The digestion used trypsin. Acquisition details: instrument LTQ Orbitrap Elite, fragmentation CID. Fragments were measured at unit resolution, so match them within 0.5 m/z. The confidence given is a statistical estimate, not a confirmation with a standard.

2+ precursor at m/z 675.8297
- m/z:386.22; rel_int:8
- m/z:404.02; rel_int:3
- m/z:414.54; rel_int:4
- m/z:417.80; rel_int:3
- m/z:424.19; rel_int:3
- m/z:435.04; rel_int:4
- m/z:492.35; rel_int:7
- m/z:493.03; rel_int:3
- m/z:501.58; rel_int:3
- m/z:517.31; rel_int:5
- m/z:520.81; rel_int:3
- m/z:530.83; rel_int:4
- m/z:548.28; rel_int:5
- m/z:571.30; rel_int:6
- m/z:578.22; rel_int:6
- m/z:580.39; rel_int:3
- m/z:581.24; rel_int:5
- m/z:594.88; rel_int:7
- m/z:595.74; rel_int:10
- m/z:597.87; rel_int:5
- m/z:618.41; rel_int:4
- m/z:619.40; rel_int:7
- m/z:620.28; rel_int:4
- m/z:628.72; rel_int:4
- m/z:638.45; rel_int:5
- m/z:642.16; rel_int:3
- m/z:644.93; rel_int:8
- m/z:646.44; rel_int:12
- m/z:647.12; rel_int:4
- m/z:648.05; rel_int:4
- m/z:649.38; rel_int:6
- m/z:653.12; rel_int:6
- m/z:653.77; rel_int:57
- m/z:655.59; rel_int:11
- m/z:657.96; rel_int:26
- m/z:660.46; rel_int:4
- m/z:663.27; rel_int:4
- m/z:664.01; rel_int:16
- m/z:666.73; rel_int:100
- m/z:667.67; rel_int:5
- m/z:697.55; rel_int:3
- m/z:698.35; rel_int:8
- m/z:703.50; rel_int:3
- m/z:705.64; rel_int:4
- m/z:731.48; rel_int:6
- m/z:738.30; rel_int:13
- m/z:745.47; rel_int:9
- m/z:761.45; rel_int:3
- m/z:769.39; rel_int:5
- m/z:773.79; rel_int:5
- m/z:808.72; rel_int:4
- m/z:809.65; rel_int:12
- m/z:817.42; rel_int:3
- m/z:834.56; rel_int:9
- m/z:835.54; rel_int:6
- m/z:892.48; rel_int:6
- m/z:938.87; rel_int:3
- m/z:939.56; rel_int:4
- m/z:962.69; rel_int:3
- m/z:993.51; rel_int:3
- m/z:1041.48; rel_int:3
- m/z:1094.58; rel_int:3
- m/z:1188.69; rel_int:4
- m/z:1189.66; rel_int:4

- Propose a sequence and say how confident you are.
  1) QGATTFVEMGPGR [99%]

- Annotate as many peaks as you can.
  y4	386.22
y5	517.31
y6	646.44
precursor-H2O 2+	666.73
b7	705.64
y7	745.47
b8-NH3	817.42
b8	834.56
b8 isotope	835.54
y8	892.48
y9	993.51
y10	1094.58